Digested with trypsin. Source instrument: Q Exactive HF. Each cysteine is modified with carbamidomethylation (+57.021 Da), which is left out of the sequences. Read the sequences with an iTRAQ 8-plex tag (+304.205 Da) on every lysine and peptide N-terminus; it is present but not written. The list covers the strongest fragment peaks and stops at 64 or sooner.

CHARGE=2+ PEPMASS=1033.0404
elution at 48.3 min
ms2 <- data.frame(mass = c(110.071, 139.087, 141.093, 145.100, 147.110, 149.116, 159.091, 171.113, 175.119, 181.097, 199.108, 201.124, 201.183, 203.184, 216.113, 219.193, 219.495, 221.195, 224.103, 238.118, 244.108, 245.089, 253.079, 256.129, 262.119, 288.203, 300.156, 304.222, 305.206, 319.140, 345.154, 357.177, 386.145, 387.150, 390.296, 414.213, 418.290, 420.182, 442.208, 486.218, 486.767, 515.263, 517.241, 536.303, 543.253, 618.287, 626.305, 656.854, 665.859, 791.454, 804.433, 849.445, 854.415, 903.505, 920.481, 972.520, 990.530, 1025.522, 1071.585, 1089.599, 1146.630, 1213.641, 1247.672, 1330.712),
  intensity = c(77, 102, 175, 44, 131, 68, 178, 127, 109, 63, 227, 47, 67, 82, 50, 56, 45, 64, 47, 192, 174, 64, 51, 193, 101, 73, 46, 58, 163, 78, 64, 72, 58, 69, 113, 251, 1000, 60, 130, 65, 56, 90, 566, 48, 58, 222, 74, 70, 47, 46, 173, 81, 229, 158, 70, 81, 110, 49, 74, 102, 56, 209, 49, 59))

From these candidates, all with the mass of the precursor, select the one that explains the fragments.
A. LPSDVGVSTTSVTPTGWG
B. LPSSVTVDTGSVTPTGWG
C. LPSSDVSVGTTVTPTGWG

The answer is LPSSDVSVGTTVTPTGWG, option C. Counting the matched b and y ions gives 6 for A, 6 for B and 12 for C.

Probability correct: 99%
Fragment annotation: imm(W) (159.09); int TP-CO (171.11); int TP-H2O (181.10); int TP (199.11); int TV (201.12); int PTG-H2O (238.12); y2-H2O+ (244.11); int PTG (256.13); y2+ (262.12); int TPT (300.16); y3+ (319.14); int TGW (345.15); int TPTG (357.18); int PSSD (387.15); a1+ (390.30); b1+ (418.29); y4+ (420.18); int PTGW (442.21); int PSSDV (486.22); y5+ (517.24); y6+ (618.29); b5+ (804.43); b6+ (903.51); b7-H2O+ (972.52); b7+ (990.53); b8-H2O+ (1071.59); b8+ (1089.60); b9+ (1146.63); b10+ (1247.67); b11-H2O+ (1330.71)